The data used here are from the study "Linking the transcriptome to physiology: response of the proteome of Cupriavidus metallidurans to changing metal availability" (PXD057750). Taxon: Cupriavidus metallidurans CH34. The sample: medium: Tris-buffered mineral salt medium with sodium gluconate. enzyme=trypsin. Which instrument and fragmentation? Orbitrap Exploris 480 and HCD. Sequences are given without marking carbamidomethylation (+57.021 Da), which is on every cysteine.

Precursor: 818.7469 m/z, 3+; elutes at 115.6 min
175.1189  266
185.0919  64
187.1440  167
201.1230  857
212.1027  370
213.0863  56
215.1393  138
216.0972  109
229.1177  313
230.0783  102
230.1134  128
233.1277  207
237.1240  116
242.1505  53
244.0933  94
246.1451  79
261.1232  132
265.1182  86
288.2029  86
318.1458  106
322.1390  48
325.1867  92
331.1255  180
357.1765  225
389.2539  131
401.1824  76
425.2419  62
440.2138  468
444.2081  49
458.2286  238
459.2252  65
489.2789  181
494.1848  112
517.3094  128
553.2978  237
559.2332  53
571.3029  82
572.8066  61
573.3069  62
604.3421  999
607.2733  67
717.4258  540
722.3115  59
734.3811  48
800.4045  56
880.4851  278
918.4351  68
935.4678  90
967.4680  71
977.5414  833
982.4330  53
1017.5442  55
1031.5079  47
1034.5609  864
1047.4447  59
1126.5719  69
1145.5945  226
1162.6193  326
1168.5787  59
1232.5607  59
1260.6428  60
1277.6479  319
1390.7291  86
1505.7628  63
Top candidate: DIQTLYTNDLDQGPYISQTLR
P(correct): 99%
Lower-ranked matches: none found
Chemical formula: C107H168N28O38
Theoretical neutral mass: 2453.2074 Da
Precursor mass error: +4.7 ppm
Share of listed intensity explained: 87%
Bonds covered: 17 of 20
Protein: DNA-directed RNA polymerase subunit beta (rpoB, Q1LI20)
Residues: 336-356
Residues whose order the peaks leave open: D1-I2, Y6-N8
Peak annotations: y1 175.12; internal-TL-CO 187.14; a2 201.12; internal-QT-H2O 212.10; internal-TL 215.14; internal-TN 216.10; b2 229.12; internal-ND 230.08; internal-QT 230.11; internal-PY-CO 233.13; internal-YT-CO 237.12; internal-IQ 242.15; internal-DQ 244.09; internal-PY 261.12; internal-YT 265.12; y2 288.20; internal-GPY 318.15; internal-TND 331.13; b3 357.18; y3 389.25; b4-H2O 440.21; internal-TNDL 444.21; b4 458.23; y8++ 489.28; internal-YTND 494.18; y4 517.31; b5-H2O 553.30; b5 571.30; y10-H2O++ 572.81; y10-NH3++ 573.31; y5 604.34; y6 717.43; y7 880.49; y8 977.54; y9-NH3 1017.54; y9 1034.56; y10-NH3 1145.59; y10 1162.62; y11 1277.65; y12 1390.73; y13 1505.76